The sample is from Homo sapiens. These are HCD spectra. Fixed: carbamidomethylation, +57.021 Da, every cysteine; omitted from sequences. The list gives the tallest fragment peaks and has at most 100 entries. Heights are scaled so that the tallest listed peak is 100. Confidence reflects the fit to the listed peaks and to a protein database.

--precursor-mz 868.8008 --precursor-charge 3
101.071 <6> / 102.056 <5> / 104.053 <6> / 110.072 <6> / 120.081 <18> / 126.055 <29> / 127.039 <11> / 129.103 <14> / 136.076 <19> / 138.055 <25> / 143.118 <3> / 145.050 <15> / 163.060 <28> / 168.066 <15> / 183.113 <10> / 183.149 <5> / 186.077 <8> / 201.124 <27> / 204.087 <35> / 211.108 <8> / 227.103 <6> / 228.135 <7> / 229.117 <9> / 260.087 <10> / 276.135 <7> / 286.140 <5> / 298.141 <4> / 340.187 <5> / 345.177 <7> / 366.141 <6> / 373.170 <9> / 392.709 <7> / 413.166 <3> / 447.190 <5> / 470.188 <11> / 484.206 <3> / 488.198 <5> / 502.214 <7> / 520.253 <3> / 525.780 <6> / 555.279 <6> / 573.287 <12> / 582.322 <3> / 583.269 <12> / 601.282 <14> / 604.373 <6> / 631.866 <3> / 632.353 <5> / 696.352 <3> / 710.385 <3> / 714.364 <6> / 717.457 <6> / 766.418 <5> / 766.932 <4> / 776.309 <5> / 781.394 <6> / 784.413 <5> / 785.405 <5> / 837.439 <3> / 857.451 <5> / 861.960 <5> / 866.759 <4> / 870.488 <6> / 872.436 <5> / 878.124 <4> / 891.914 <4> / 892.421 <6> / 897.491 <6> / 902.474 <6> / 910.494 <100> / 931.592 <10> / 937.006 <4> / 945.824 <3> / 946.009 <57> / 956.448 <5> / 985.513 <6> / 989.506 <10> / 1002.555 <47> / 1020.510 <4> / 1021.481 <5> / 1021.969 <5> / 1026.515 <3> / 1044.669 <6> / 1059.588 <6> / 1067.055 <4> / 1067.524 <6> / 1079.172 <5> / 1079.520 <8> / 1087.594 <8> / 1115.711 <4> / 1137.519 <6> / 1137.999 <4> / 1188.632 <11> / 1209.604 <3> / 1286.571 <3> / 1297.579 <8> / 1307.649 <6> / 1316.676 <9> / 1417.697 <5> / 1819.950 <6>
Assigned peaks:
  910.494 y16^2
  946.009 y17^2
  1002.555 y18^2
  201.124 a2
  136.076 Y immonium
  601.282 b6
  583.269 b6-H2O
  573.287 a6
  1188.632 y22^2
  470.188 b5-H2O
  931.592 y8
  260.087 int(SDG)
  229.117 b2
  373.170 int(SDGI)
  211.108 b2-H2O
  1087.594 y20^2
  1044.669 y9
  1819.950 y16
  714.364 b7
  717.457 y6
  604.373 y5
  488.198 b5
  861.960 y15^2
  102.056 a1
  286.140 int(DGI)
  785.405 b8
  1115.711 y10
  298.141 b3-H2O
  937.006 y17-H2O^2
  696.352 b7-H2O
  413.166 b4-H2O
Shortlist:
* EVSDGIIAPGYEEEALTILSKKKN [99%]
Modified residues: none
Error: +4.3 ppm
Share of listed intensity explained: 46%
From protein: Bifunctional purine biosynthesis protein ATIC (ATIC, P31939)
Organism: Homo sapiens
Measured neutral mass: 2603.381 Da
Order not fixed by the main ion series: E1-V2, S3-D4, G10-E14, T17-I18, S20-N24